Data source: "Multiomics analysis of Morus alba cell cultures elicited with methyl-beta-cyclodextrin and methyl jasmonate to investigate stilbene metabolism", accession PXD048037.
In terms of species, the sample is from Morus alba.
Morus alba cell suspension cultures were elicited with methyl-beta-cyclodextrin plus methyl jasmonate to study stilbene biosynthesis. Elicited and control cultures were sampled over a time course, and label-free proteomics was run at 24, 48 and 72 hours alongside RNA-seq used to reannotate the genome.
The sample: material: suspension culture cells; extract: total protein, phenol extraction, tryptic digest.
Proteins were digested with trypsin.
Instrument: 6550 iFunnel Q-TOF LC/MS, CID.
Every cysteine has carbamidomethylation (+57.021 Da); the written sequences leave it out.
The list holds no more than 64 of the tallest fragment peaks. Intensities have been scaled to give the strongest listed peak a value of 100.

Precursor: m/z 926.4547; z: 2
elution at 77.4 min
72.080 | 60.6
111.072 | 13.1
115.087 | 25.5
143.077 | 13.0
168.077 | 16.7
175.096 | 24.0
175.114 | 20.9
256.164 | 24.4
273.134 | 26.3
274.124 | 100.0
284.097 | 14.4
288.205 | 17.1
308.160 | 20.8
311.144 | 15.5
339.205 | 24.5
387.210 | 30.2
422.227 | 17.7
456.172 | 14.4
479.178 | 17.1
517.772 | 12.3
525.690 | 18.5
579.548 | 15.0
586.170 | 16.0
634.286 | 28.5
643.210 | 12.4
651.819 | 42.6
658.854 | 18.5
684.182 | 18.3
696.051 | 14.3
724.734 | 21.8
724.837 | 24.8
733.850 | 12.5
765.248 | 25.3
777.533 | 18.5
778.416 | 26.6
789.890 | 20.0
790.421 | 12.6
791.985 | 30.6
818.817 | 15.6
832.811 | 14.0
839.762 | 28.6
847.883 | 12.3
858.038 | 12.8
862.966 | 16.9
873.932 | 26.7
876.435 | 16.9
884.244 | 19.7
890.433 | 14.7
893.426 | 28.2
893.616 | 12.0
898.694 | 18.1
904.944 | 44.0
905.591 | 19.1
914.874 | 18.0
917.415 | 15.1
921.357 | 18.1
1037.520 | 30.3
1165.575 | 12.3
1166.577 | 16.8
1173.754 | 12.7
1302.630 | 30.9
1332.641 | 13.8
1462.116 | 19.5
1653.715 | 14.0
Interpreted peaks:
72.080  V immonium
115.087  a(1)+
274.124  b(2)+
288.205  y(2)+
387.210  b(3)+
651.819  y(12)++
724.837  y(13)-NH3++
789.890  y(14)++
1037.520  y(10)+
1165.575  y(11)+
1166.577  y(11)+ iso1
1302.630  y(12)+
Call: (carb)-VMLYHQGCFAGGTVLR
Reliability: long shot, 35%
Alternatives: something unlisted, likely, 65%
Observed mass: 1850.895 Da